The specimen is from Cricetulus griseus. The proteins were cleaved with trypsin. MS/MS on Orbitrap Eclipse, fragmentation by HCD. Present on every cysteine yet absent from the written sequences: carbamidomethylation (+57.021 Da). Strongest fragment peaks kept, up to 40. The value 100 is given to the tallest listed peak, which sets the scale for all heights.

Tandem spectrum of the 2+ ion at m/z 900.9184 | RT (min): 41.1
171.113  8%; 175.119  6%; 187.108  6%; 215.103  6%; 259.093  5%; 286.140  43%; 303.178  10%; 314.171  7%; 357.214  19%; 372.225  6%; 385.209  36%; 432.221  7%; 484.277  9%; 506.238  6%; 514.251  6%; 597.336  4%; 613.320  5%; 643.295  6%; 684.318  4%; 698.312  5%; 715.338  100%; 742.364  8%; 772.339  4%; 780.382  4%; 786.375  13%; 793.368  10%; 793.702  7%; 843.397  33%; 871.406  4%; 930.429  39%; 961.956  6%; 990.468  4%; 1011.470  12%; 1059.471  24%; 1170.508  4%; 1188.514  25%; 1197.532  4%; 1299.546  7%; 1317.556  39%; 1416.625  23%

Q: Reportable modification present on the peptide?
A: None.

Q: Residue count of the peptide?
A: It contains 17 residues.

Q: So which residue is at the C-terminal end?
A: Arginine [R].

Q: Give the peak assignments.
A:
mz,ion
175.119,y1 +R
303.178,y2 +Q
432.221,y3 +E
715.338,y6 +PGE
786.375,y7 +A
843.397,y8 +G
930.429,y9 +S
1059.471,y10 +E
1188.514,y11 +E
1317.556,y12 +E
1416.625,y13 +V
171.113,b2 +AV
286.140,b3 +D
385.209,b4 +V
484.277,b5 +V
613.320,b6 +E
742.364,b7 +E
871.406,b8 +E
698.312,y6-NH3
1170.508,y11-H2O
1299.546,y12-H2O
357.214,a4
187.108,internal-VD-CO
215.103,internal-VD
259.093,internal-EE
314.171,internal-VDV

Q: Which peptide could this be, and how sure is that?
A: AVDVVEEESGAPGEEQR
Estimated confidence: confident
Other candidates: n/a

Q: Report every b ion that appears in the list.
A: b2, b3, b4, b5, b6, b7 and b8.

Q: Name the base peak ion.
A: m/z 715.338 is due to y6, that is, the last 6 residues (PGEEQR), charge 1+.

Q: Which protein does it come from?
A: RNA helicase (H671_1g3327, A0A061II28), residues 532 to 548; number of other genes with the same peptide: 1.

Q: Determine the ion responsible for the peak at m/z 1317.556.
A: The signal at m/z 1317.556 is annotated y12: the last 12 residues (EEESGAPGEEQR), charge 1+.